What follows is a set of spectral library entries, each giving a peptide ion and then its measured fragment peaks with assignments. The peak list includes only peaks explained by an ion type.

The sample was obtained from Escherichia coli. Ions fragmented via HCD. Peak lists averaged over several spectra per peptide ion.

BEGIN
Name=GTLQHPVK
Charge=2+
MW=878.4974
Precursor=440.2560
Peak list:
m/z = 70.065 | intensity = 24 | id = immonium P
m/z = 72.081 | intensity = 10 | id = immonium V
m/z = 74.060 | intensity = 16 | id = immonium T
m/z = 84.045 | intensity = 12 | id = immonium Q-NH3
m/z = 84.081 | intensity = 36 | id = immonium K-NH3
m/z = 86.097 | intensity = 100 | id = immonium L/I
m/z = 101.071 | intensity = 11 | id = immonium Q
m/z = 110.071 | intensity = 51 | id = immonium H
m/z = 129.102 | intensity = 31 | id = y1-H2O+
m/z = 130.086 | intensity = 27 | id = y1-NH3+
m/z = 131.081 | intensity = 33 | id = a2+
m/z = 141.066 | intensity = 8 | id = b2-H2O+
m/z = 147.113 | intensity = 40 | id = y1+
m/z = 159.076 | intensity = 16 | id = b2+
m/z = 246.180 | intensity = 11 | id = y2+
m/z = 254.149 | intensity = 11 | id = b3-H2O+
m/z = 343.233 | intensity = 40 | id = y3+
m/z = 379.209 | intensity = 14 | id = internal-LQH
m/z = 462.283 | intensity = 15 | id = y4-H2O+
m/z = 480.294 | intensity = 10 | id = y4+
m/z = 591.323 | intensity = 4 | id = y5-NH3+
m/z = 608.352 | intensity = 7 | id = y5+
m/z = 721.432 | intensity = 5 | id = y6+
END
Confidence: near certain

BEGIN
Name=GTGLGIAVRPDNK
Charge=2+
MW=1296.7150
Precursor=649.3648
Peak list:
m/z = 129.102 | intensity = 34 | id = y1-H2O+
m/z = 130.087 | intensity = 18 | id = y1-NH3+
m/z = 131.082 | intensity = 17 | id = a2+
m/z = 141.066 | intensity = 25 | id = b2-H2O+
m/z = 147.113 | intensity = 31 | id = y1+
m/z = 157.134 | intensity = 10 | id = internal-IA-CO
m/z = 159.077 | intensity = 19 | id = b2+
m/z = 185.129 | intensity = 8 | id = internal-IA
m/z = 198.088 | intensity = 83 | id = b3-H2O+
m/z = 216.098 | intensity = 17 | id = b3+
m/z = 228.134 | intensity = 20 | id = internal-GLG
m/z = 242.150 | intensity = 10 | id = internal-GIA
m/z = 244.129 | intensity = 8 | id = y2-NH3+
m/z = 261.156 | intensity = 28 | id = y2+
m/z = 301.187 | intensity = 28 | id = a4+
m/z = 327.215 | intensity = 9 | id = internal-AVR
m/z = 329.183 | intensity = 9 | id = b4+
m/z = 358.209 | intensity = 9 | id = a5+
m/z = 368.193 | intensity = 11 | id = b5-H2O+
m/z = 386.205 | intensity = 6 | id = b5+
m/z = 473.236 | intensity = 20 | id = y4+
m/z = 612.311 | intensity = 9 | id = y5-NH3+
m/z = 629.339 | intensity = 15 | id = y5+
m/z = 728.404 | intensity = 21 | id = y6+
m/z = 781.428 | intensity = 6 | id = y7-H2O+
m/z = 782.418 | intensity = 12 | id = y7-NH3+
m/z = 799.443 | intensity = 81 | id = y7+
m/z = 912.527 | intensity = 24 | id = y8+
m/z = 952.527 | intensity = 11 | id = y9-NH3+
m/z = 969.549 | intensity = 100 | id = y9+
m/z = 1037.580 | intensity = 11 | id = b11+
m/z = 1082.628 | intensity = 7 | id = y10+
m/z = 1139.654 | intensity = 13 | id = y11+
END
Confidence: near certain

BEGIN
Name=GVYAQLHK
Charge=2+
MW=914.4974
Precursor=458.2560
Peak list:
m/z = 72.081 | intensity = 56 | id = immonium V
m/z = 84.045 | intensity = 5 | id = immonium Q-NH3
m/z = 84.081 | intensity = 28 | id = immonium K-NH3
m/z = 86.097 | intensity = 37 | id = immonium L/I
m/z = 101.071 | intensity = 7 | id = immonium Q
m/z = 110.072 | intensity = 31 | id = immonium H
m/z = 129.102 | intensity = 100 | id = a2+
m/z = 130.087 | intensity = 13 | id = y1-NH3+
m/z = 136.076 | intensity = 61 | id = immonium Y
m/z = 147.113 | intensity = 17 | id = y1+
m/z = 157.097 | intensity = 14 | id = b2+
m/z = 200.103 | intensity = 2 | id = internal-AQ
m/z = 207.113 | intensity = 7 | id = internal-YA-CO
m/z = 235.107 | intensity = 4 | id = internal-YA
m/z = 251.150 | intensity = 3 | id = internal-LH
m/z = 266.161 | intensity = 7 | id = y2-H2O+
m/z = 284.172 | intensity = 15 | id = y2+
m/z = 320.161 | intensity = 4 | id = b3+
m/z = 363.165 | intensity = 5 | id = internal-YAQ
m/z = 371.699 | intensity = 2 | id = y6-NH3++
m/z = 380.211 | intensity = 16 | id = y6++
m/z = 397.257 | intensity = 5 | id = y3+
m/z = 450.247 | intensity = 3 | id = internal-AQLH
m/z = 507.305 | intensity = 2 | id = y4-H2O+
m/z = 508.290 | intensity = 3 | id = y4-NH3+
m/z = 525.316 | intensity = 6 | id = y4+
m/z = 596.352 | intensity = 18 | id = y5+
m/z = 759.415 | intensity = 21 | id = y6+
END
Confidence: near certain

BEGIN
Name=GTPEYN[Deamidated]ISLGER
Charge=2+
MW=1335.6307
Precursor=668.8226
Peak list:
m/z = 102.055 | intensity = 4 | id = immonium E
m/z = 131.082 | intensity = 13 | id = a2+
m/z = 136.076 | intensity = 16 | id = immonium Y
m/z = 143.118 | intensity = 11 | id = internal-LG-CO
m/z = 159.076 | intensity = 13 | id = b2+
m/z = 171.113 | intensity = 5 | id = internal-LG
m/z = 175.119 | intensity = 26 | id = y1+
m/z = 181.097 | intensity = 3 | id = internal-TP-H2O
m/z = 199.108 | intensity = 52 | id = internal-TP
m/z = 227.102 | intensity = 100 | id = internal-PE
m/z = 228.134 | intensity = 3 | id = a3+
m/z = 229.118 | intensity = 6 | id = internal-N[Deamidated]I
m/z = 238.118 | intensity = 6 | id = b3-H2O+
m/z = 361.183 | intensity = 9 | id = y3+
m/z = 390.166 | intensity = 19 | id = internal-PEY
m/z = 474.267 | intensity = 6 | id = y4+
m/z = 505.192 | intensity = 20 | id = internal-PEYN[Deamidated]
m/z = 561.299 | intensity = 42 | id = y5+
m/z = 580.783 | intensity = 10 | id = y10-H2O++
m/z = 589.788 | intensity = 86 | id = y10++
m/z = 618.275 | intensity = 6 | id = internal-PEYN[Deamidated]I
m/z = 659.815 | intensity = 8 | id = parent-H2O++
m/z = 674.383 | intensity = 52 | id = y6+
m/z = 772.384 | intensity = 4 | id = y7-NH3+
m/z = 789.410 | intensity = 73 | id = y7+
m/z = 952.473 | intensity = 94 | id = y8+
m/z = 1063.504 | intensity = 5 | id = y9-H2O+
m/z = 1081.516 | intensity = 31 | id = y9+
m/z = 1178.569 | intensity = 20 | id = y10+
END
Confidence: near certain

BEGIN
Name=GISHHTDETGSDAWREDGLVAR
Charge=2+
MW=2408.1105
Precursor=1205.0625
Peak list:
m/z = 175.119 | intensity = 22 | id = y1+
m/z = 246.156 | intensity = 3 | id = y2+
m/z = 367.209 | intensity = 3 | id = a4+
m/z = 395.203 | intensity = 5 | id = b4+
m/z = 504.267 | intensity = 6 | id = a5+
m/z = 515.330 | intensity = 100 | id = y5+
m/z = 532.262 | intensity = 10 | id = b5+
m/z = 630.356 | intensity = 9 | id = y6+
m/z = 633.310 | intensity = 4 | id = b6+
m/z = 730.325 | intensity = 2 | id = b7-H2O+
m/z = 748.336 | intensity = 33 | id = b7+
m/z = 759.399 | intensity = 3 | id = y7+
m/z = 831.396 | intensity = 6 | id = y15++
m/z = 877.379 | intensity = 8 | id = b8+
m/z = 1076.491 | intensity = 2 | id = y19++
m/z = 1172.616 | intensity = 29 | id = y10+
m/z = 1196.055 | intensity = 27 | id = parent-H2O++
m/z = 1196.554 | intensity = 51 | id = parent-NH3++
m/z = 1219.496 | intensity = 3 | id = b12-H2O+
m/z = 1237.507 | intensity = 31 | id = b12+
m/z = 1532.741 | intensity = 4 | id = y14+
m/z = 1643.775 | intensity = 6 | id = y15-H2O+
m/z = 1661.787 | intensity = 13 | id = y15+
m/z = 2235.000 | intensity = 4 | id = b21+
END
Confidence: near certain